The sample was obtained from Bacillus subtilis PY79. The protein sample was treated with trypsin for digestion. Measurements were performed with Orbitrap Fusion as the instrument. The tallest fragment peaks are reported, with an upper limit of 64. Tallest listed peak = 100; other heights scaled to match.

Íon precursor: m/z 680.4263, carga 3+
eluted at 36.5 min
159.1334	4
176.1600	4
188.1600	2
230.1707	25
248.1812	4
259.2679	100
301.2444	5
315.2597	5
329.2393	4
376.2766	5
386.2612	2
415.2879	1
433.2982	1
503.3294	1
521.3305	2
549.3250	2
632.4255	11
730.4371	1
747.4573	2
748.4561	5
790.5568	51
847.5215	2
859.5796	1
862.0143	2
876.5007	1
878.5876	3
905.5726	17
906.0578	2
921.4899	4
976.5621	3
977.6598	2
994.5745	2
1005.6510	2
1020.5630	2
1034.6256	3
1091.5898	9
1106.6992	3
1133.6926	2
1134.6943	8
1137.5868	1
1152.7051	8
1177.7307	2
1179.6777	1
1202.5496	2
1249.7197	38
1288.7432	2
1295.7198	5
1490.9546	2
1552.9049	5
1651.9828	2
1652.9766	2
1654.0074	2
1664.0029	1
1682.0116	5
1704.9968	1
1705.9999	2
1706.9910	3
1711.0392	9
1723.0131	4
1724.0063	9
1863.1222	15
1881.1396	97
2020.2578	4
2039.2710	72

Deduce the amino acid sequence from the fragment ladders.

Precursor at m/z 680.4263 and 3+, hence neutral mass 2038.257 Da.

Reading the y ions from the C-terminus, with water plus a proton (19.018) as the start:
y1 376.2766: +357.2588 = K(+229.16)
y3 790.5568: +414.2802 = a gap (could be G + K(+229.16), in either order)
y5 1034.6256: +244.0688 = a gap (could be D + E, or M(+15.99) + P, in either order)
y6 1133.6926: +99.0670 = V
y7 1490.9546: +357.2620 = K(+229.16)
y8 1654.0074: +163.0528 = Y
y9 1711.0392: +57.0318 = G
Final y -> MH+: 328.23 = V with the terminal +229.16

Take a proton (1.007) as the start and read the b series from the N-terminus:
b1 329.2393: +328.2320 = V with the terminal +229.16
b2 386.2612: +57.0219 = G
b3 549.3250: +163.0638 = Y
b5 1005.6510: +456.3260 = a gap (could be K(+229.16) + V, in either order)
b6 1134.6943: +129.0433 = E
b7 1249.7197: +115.0254 = D
b9 1664.0029: +414.2832 = a gap (could be G + K(+229.16), in either order)
Remaining mass between the last b ion and MH+ - H2O: 357.25 = K(+229.16)

Together the steps give (tmt)-VGYK(tmt)VED(414.2832 Da)K(tmt), with each open stretch written as its mass.

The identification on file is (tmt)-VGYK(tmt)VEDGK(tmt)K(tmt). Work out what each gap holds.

GK(tmt) accounts for the 414.2832 gap (calc. 414.279).
Whole peptide: calculated 2038.260 Da, measured 2038.257.

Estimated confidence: firm, 98%
Peak annotations: 2039.2710 parent | 790.5568 y3 | 1249.7197 b7 | 230.1707 whole tag | 1711.0392 y9 | 1134.6943 b6 | 376.2766 y1 | 301.2444 a1 | 329.2393 b1 | 1034.6256 y5 | 1106.6992 a6 | 1288.7432 b8-H2O | 1005.6510 b5 | 386.2612 b2 | 977.6598 a5 | 549.3250 b3 | 1133.6926 y6 | 1654.0074 y8 | 1490.9546 y7 | 521.3305 a3 | 1664.0029 b9 | 503.3294 b5^2+